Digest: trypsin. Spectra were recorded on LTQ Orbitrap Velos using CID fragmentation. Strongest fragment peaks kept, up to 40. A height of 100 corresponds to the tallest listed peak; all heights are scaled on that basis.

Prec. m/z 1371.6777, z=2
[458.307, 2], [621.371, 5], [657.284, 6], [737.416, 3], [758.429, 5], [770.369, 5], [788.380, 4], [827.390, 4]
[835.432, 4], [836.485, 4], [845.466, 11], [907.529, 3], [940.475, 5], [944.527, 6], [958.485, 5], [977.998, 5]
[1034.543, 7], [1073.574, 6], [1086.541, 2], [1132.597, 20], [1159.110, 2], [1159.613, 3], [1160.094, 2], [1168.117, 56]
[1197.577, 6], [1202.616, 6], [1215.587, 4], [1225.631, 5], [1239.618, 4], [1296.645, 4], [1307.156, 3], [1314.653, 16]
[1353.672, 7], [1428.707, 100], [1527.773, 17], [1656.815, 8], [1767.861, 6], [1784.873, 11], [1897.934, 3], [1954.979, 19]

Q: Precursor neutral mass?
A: From (m/z − 1.00728) × 2 we get 2741.341 Da.

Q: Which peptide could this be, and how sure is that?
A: EYDAPVIGIQEVPEEEVSHYGIIR
Reliability: 99%

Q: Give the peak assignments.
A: y4 at 458.307, y5 +Y at 621.371, y6 +H at 758.429, y7 +S at 845.466, y8 +V at 944.527, y9 +E at 1073.574, y10 +E at 1202.616, y12 +PE at 1428.707, y13 +V at 1527.773, y14 +E at 1656.815, y15 +Q at 1784.873, y17 +GI at 1954.979, y17²⁺ at 977.998, y18²⁺ +I at 1034.543, y20²⁺ +PV at 1132.597, y21²⁺ +A at 1168.117, y22²⁺ +D at 1225.631, y23²⁺ +Y at 1307.156, b7 at 788.380, b9 +GI at 958.485, b10 +Q at 1086.541, b11 +E at 1215.587, b12 +V at 1314.653, y15-NH3 at 1767.861, y21-H2O²⁺ at 1159.110, y21-NH3²⁺ at 1159.613, b6-H2O at 657.284, b7-H2O at 770.369, b8-H2O at 827.390, b9-H2O at 940.475, b11-H2O at 1197.577, b12-H2O at 1296.645

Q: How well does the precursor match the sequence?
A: m/z (calc) = 1371.6847; error = -5.1 ppm.

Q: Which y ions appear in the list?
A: y4, y5, y6, y7, y8, y9, y10, y12, y13, y14, y15, y17, y18, y20, y21, y22 and y23.

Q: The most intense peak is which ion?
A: That peak, m/z 1428.707, is y12: the last 12 residues (PEEEVSHYGIIR), charge 1+.